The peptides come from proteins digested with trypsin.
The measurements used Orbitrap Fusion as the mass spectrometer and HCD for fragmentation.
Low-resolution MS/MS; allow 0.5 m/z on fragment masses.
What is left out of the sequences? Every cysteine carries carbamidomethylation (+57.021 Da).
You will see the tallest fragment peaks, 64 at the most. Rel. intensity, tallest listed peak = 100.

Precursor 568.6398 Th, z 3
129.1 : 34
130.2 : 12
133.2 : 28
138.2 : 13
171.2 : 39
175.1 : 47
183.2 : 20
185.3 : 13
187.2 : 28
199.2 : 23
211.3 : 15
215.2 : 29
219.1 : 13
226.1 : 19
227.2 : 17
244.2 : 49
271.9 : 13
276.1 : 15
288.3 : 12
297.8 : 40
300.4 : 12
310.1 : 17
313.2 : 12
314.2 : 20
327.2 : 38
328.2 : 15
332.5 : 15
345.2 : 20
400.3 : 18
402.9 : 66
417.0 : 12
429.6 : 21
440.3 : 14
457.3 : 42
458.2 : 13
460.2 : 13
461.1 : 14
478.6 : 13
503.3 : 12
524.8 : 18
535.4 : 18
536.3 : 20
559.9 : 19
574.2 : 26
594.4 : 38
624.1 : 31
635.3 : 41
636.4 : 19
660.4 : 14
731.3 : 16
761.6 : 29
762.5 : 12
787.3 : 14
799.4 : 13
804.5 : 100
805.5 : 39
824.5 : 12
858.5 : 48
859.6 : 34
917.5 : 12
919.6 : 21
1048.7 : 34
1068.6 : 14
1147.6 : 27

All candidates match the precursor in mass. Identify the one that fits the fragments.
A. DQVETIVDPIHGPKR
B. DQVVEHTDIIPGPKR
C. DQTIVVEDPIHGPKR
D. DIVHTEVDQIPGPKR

DQTIVVEDPIHGPKR, labeled C.

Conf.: very strong, 99%
Peak labels: 175.1 = y1 | 226.1 = b2-H2O | 244.2 = b2 | 297.8 = y5++ | 327.2 = b3-H2O | 345.2 = b3 | 400.3 = y3 | 402.9 = y7++ | 440.3 = y4-NH3 or b4-H2O | 457.3 = y4 | 460.2 = y8++ | 524.8 = y9++ | 574.2 = y10++ | 594.4 = y5 | 624.1 = y11++ | 731.3 = y13++ | 804.5 = y7 | 805.5 = y7 isotope | 919.6 = y8 | 1048.7 = y9 | 1147.6 = y10